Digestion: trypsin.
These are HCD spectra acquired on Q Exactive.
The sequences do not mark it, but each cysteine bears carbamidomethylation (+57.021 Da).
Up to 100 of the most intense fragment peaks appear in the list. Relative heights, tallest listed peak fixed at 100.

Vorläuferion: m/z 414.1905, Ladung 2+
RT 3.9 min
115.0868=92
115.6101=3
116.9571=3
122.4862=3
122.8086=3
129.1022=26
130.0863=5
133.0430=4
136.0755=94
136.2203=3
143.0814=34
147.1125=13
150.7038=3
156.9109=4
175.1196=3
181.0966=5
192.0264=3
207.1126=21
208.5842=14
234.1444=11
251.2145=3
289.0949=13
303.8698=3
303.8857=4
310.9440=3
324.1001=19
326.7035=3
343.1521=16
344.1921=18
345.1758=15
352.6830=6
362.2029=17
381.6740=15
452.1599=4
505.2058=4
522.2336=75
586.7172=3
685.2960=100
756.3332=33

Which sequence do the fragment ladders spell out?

The precursor ion (m/z 414.1905, charge 2+) has a neutral mass of 826.366 Da.

y ions read from the C-terminal end; the starting point is water plus a proton (19.018):
y1 147.1125: +128.0947 = K
y2 234.1444: +87.0319 = S
y3 362.2029: +128.0585 = Q
y4 522.2336: +160.0307 = C(+57.02)
y5 685.2960: +163.0624 = Y
y6 756.3332: +71.0372 = A
Taking the last y ion from MH+ leaves 71.04 = A

AAYCQSK is the matched peptide, and its calculated mass is 826.364 Da.

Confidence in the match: secure, 99%
Fragment ions: a2 115.0868; y1-H2O 129.1022; y1-NH3 130.0863; imm(C(cam)) 133.0430; imm(Y) 136.0755; b2 143.0814; y1 147.1125; y2 234.1444; int(CQ) 289.0949; int(YC) 324.1001; y5++ 343.1521; y3-H2O 344.1921; y3-NH3 345.1758; y3 362.2029; int(YCQ) 452.1599; y4-NH3 505.2058; y4 522.2336; y5 685.2960; y6 756.3332